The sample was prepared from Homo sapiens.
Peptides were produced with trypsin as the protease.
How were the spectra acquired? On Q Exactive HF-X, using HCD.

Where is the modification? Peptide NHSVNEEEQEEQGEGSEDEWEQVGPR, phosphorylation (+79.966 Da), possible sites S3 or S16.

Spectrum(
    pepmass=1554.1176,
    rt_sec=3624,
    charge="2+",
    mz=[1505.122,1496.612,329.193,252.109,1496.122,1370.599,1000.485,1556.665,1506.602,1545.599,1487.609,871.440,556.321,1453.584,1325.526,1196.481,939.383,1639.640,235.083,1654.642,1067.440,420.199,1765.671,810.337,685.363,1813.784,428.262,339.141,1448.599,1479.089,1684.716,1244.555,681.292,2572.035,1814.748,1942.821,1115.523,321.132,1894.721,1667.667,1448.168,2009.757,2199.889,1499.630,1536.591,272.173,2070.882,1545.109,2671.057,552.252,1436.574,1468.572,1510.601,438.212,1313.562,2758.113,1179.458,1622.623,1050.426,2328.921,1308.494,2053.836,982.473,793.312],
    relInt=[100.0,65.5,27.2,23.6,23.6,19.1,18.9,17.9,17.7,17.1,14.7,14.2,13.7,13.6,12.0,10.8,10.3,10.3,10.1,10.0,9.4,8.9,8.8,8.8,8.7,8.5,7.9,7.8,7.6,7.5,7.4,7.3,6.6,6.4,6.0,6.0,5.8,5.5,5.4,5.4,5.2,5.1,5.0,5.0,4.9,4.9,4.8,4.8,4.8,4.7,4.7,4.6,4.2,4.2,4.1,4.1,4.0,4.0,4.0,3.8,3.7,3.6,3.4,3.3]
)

The site that agrees with b10 at 1196.481, b11 at 1325.526 and b12 at 1453.584 is S16 and not S3. The answer is S16, corresponding to NHSVNEEEQEEQGEGS[Phospho]EDEWEQVGPR.

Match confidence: 99%
Ions assigned:
mz,ion
1505.122,parent-H3PO4++
329.193,y3
252.109,b2
1370.599,y12-H3PO4
1000.485,y8
1556.665,y14-H3PO4
1545.599,parent-NH3++
871.440,y7
556.321,y5
1453.584,b12
1325.526,b11
1196.481,b10
939.383,b8
1639.640,b14
235.083,b2-NH3
1654.642,y14
1067.440,b9
420.199,b4-H2O
810.337,b7
685.363,y6
428.262,y4
339.141,b3
1684.716,y15-H3PO4
1244.555,y10
681.292,b6
2572.035,y22-H3PO4
1942.821,y17-H3PO4
1115.523,y9
321.132,b3-H2O
1894.721,b17-H3PO4
2009.757,b18-H3PO4
2199.889,y19-H3PO4
1499.630,y13-H3PO4
272.173,y2
2070.882,y18-H3PO4
1545.109,parent-H2O++
552.252,b5
1468.572,y12
1510.601,b13
438.212,b4
2758.113,y24-H3PO4
1179.458,b10-NH3
1622.623,b14-NH3
1308.494,b11-NH3
982.473,y8-H2O
793.312,b7-NH3